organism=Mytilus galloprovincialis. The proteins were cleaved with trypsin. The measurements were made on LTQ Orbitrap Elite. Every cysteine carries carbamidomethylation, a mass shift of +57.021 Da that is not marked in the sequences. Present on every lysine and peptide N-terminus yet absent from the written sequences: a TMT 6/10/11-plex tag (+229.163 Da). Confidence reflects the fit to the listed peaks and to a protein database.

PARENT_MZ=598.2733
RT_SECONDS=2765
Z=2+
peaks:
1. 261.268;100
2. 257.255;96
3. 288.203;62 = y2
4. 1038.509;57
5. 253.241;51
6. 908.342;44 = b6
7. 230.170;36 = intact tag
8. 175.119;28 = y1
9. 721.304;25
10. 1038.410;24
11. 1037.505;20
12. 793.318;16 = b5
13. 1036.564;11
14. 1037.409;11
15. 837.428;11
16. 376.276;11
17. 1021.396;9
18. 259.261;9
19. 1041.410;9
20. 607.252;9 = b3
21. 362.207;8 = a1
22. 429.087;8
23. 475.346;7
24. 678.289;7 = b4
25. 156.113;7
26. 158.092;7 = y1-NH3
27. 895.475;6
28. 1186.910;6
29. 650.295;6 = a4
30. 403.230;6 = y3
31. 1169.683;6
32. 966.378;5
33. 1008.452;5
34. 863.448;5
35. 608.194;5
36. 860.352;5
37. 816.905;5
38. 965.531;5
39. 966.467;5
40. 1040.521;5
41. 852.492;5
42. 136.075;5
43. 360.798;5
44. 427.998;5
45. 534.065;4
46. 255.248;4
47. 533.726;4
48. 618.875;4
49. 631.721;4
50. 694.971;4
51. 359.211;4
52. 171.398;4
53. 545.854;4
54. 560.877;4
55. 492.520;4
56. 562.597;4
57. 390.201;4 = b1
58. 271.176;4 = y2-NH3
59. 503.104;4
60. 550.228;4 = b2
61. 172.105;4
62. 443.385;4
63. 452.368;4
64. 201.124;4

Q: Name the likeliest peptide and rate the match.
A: CCGADDLR
P(correct): 99%
Could also be: n/a

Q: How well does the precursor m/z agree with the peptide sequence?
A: From the calculated m/z, 598.2735, an error of -0.3 ppm follows.

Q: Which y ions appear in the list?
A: y1, y2 and y3.